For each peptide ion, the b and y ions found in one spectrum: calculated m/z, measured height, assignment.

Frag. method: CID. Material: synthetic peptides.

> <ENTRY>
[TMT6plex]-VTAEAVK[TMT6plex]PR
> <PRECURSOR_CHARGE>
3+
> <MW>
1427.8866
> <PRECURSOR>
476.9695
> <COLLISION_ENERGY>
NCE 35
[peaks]
(175.1190, 11) <y(1)>
(272.1717, 11) <y(2)>
(315.2184, 3) <y(3)++>
(329.2386, 8) <b(1)>
(364.7527, 3) <y(4)++>
(400.2712, 100) <y(5)++>
(430.2863, 5) <b(2)>
(464.7925, 12) <y(6)++>
(500.3111, 6) <y(7)++>
(501.3234, 10) <b(3)>
(550.8349, 28) <y(8)++>
(579.3683, 58) <b(7)++>
(627.8947, 24) <b(8)++>
(629.4296, 11) <y(3)>
(630.3660, 49) <b(4)>
(701.4031, 9) <b(5)>
(728.4980, 2) <y(4)>
(799.5352, 2) <y(5)>
(800.4716, 4) <b(6)>
(928.5778, 1) <y(6)>

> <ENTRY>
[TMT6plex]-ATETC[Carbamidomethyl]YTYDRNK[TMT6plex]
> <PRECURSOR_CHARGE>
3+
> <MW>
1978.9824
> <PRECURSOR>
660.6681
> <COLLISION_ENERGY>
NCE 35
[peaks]
(301.2073, 6) <b(1)>
(323.7135, 43) <y(3)++>
(376.2757, 51) <y(1)>
(381.2270, 2) <y(4)++>
(402.2550, 8) <b(2)>
(462.7587, 4) <y(5)++>
(490.3187, 20) <y(2)>
(513.2825, 8) <y(6)++>
(531.2976, 18) <b(3)>
(594.8141, 10) <y(7)++>
(632.3453, 33) <b(4)>
(646.4198, 100) <y(3)>
(674.8295, 12) <y(8)++>
(725.3533, 29) <y(9)++>
(745.8428, 20) <b(10)++>
(761.4467, 8) <y(4)>
(789.8746, 12) <y(10)++>
(792.3759, 14) <b(5)>
(802.8643, 16) <b(11)++>
(840.3984, 33) <y(11)++>
(924.5101, 8) <y(5)>
(955.4393, 10) <b(6)>
(1056.4869, 6) <b(7)>
(1334.5771, 20) <b(9)>

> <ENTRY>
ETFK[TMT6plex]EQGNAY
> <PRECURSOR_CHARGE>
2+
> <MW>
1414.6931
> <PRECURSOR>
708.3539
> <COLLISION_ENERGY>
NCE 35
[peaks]
(253.1183, 3) <y(2)>
(367.1612, 2) <y(3)>
(424.1827, 5) <y(4)>
(432.7369, 2) <b(5)++>
(496.7661, 2) <b(6)++>
(519.7745, 1) <y(7)++>
(525.2769, 2) <b(7)++>
(552.2413, 9) <y(5)>
(582.2983, 18) <b(8)++>
(593.3087, 10) <y(8)++>
(617.8169, 100) <b(9)++>
(681.2839, 15) <y(6)>
(735.4238, 13) <b(4)>
(864.4664, 14) <b(5)>
(992.5250, 18) <b(6)>
(1038.5417, 4) <y(7)>
(1049.5465, 6) <b(7)>
(1163.5895, 2) <b(8)>
(1185.6101, 1) <y(8)>

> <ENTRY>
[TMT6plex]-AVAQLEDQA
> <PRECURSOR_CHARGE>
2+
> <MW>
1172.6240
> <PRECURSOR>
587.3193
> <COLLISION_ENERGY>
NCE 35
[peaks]
(218.1135, 5) <y(2)>
(301.2073, 4) <b(1)>
(333.1405, 15) <y(3)>
(400.2757, 12) <b(2)>
(462.1831, 10) <y(4)>
(471.3128, 13) <b(3)>
(575.2672, 15) <y(5)>
(599.3714, 37) <b(4)>
(703.3257, 6) <y(6)>
(712.4555, 49) <b(5)>
(774.3629, 7) <y(7)>
(841.4981, 100) <b(6)>
(873.4312, 2) <y(8)>
(956.5250, 21) <b(7)>